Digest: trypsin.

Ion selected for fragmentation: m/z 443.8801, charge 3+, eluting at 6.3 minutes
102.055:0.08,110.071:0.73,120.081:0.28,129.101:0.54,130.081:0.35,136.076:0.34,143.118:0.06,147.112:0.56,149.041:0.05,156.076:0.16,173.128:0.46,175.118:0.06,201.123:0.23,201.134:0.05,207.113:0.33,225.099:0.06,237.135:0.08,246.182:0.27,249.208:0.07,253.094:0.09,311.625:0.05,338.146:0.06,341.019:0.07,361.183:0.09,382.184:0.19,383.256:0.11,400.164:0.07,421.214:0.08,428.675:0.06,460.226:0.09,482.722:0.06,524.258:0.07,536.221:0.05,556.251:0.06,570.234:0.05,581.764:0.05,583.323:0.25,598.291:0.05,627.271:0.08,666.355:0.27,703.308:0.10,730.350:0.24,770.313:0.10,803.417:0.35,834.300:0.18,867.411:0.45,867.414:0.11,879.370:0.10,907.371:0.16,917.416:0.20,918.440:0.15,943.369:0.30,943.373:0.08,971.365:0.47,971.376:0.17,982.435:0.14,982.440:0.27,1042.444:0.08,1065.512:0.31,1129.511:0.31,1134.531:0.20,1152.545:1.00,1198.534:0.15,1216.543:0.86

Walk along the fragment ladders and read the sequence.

A precursor at m/z 443.8801 with charge 3+ means a neutral mass of 1328.618 Da.

y series, read from the C-terminus, starting from water plus a proton (19.018):
y1 147.112: +128.094 = K
y2 246.182: +99.070 = V
y(n) 583.323: +337.141 = a gap that this step does not resolve
y(n) 730.350: +147.027 = M(+15.99)
y(n) 867.414: +137.064 = H
y(n) 982.440: +115.026 = D
y(n) 1129.511: +147.071 = F
y(n) 1216.543: +87.032 = S
How far from the last y ion to MH+? 113.08 = L/I

That gives LSFDHM(ox)<337.141>VK; these steps do not settle the rest. Read L as L or I.

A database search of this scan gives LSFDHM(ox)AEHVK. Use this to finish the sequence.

AEH accounts for the 337.141 gap (calc. 337.139).
Calculated mass 1328.618 Da; observed 1328.618 Da.

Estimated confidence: firm
Ion assignments: 147.112 -> y1, 246.182 -> y2, 583.323 -> y5, 730.350 -> y6, 867.414 -> y7, 982.440 -> y8, 1129.511 -> y9, 1216.543 -> y10, 201.123 -> b2, 129.101 -> y1-H2O, 666.355 -> y6-CH4SO, 803.417 -> y7-CH4SO, 918.440 -> y8-CH4SO, 482.722 -> y8-H2O²⁺, 1065.512 -> y9-CH4SO, 556.251 -> y9-H2O²⁺, 1152.545 -> y10-CH4SO, 1198.534 -> y10-H2O, 173.128 -> a2, 338.146 -> internal AEH, 400.164 -> internal FDH, 102.055 -> imm. E, 110.071 -> imm. H, 120.081 -> imm. F